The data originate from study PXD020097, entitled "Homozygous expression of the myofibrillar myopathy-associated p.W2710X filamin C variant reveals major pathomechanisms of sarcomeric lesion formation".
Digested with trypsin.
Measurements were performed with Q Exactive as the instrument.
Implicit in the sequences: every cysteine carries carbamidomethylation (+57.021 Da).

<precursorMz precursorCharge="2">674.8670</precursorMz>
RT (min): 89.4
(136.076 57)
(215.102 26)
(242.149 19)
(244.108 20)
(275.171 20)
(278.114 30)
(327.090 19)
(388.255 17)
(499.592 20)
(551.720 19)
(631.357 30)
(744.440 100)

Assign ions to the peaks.
136.076 (imm(Y)) | 215.102 (b_2) | 242.149 (internal-LQ) | 244.108 (internal-GW) | 275.171 (y_2) | 278.114 (internal-YN) | 388.255 (y_3) | 631.357 (y_5) | 744.440 (y_6)

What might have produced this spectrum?
VDYNILGWLQK
Reliability: 99%